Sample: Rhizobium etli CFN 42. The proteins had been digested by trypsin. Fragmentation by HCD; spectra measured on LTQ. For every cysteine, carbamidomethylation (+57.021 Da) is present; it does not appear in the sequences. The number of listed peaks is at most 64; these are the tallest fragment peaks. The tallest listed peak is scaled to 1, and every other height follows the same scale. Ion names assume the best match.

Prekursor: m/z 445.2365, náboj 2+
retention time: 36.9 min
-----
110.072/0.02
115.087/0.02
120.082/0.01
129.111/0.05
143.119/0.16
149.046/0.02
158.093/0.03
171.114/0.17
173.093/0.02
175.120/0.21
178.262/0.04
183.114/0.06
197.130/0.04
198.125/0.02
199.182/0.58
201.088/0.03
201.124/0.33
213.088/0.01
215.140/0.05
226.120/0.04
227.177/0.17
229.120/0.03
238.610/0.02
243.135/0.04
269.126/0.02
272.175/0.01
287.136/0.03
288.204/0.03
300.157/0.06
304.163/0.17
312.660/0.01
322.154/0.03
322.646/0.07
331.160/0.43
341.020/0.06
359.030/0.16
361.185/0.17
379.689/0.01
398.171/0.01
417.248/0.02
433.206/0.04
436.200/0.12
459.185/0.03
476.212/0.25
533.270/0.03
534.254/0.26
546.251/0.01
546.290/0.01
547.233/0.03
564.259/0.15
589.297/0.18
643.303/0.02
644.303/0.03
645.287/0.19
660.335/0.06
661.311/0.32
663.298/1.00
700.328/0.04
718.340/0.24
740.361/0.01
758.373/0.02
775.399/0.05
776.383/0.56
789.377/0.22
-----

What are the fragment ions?
m/z 175.120: y1 +R
m/z 304.163: y2 +E
m/z 433.206: y3 +Q(+0.98)
m/z 534.254: y4 +T
m/z 663.298: y5 +E
m/z 776.383: y6 +L
m/z 227.177: b2 +IL
m/z 158.093: y1-NH3
m/z 287.136: y2-NH3
m/z 645.287: y5-H2O
m/z 758.373: y6-H2O
m/z 379.689: y6-H2O^2+
m/z 199.182: a2
m/z 215.140: int(LE-CO)
m/z 243.135: int(LE)

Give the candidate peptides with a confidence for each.
ILETQ(+0.98)ER (confident, 99%)

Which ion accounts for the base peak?
It is y5 at m/z 663.298: the last 5 residues (ETQER), charge 1+.

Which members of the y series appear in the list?
y1, y2, y3, y4, y5 and y6.

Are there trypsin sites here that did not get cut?
It has none.

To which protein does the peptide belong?
UTP--glucose-1-phosphate uridylyltransferase (exoN, Q2K4B9), residues 220 to 226.